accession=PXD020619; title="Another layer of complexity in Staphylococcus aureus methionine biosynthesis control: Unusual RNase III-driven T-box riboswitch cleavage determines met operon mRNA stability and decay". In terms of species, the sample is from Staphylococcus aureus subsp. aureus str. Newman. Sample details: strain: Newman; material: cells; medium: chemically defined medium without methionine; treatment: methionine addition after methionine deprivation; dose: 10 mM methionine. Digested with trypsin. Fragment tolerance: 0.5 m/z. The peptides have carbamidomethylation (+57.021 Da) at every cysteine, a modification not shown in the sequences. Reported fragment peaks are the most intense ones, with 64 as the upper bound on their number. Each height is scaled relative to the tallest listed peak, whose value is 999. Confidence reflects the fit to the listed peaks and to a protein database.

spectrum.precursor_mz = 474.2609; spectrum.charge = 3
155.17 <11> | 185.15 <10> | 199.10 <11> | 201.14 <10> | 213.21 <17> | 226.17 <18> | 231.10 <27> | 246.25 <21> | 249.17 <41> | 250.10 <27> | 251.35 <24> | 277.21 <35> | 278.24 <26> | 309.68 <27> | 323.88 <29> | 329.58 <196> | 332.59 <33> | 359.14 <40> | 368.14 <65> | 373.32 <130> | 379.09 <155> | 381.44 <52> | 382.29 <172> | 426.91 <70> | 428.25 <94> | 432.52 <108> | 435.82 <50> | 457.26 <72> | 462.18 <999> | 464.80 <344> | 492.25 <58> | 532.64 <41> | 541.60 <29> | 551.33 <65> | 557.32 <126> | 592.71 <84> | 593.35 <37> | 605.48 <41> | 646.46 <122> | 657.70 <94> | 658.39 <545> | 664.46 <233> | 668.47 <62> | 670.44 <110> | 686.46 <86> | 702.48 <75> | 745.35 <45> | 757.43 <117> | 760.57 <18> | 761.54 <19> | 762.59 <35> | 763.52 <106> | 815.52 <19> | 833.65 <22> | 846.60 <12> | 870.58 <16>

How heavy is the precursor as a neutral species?
The calculation (m/z − 1.00728) × 3 returns 1419.761 Da.

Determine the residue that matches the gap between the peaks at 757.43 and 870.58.
The two peaks differ by 113.15; this matches leucine or isoleucine (L/I), residue mass 113.08.

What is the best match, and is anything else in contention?
1. EK(+8.01)GVEIVTEAMAK(+8.01) (99%)

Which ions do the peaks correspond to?
155.17: y1; 226.17: y2; 249.17: b2-NH3; 329.58: y6++; 373.32: b7-H2O++; 379.09: y7++; 382.29: b7++; 428.25: y4; 435.82: y8++; 551.33: b5; 557.32: y5; 646.46: y12++; 658.39: y6; 664.46: b6; 757.43: y7; 763.52: b7; 870.58: y8

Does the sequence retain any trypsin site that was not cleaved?
No site was missed.

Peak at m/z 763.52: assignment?
m/z 763.52 is identified as b7, representing the first 7 residues (EKGVEIV), charge 1+.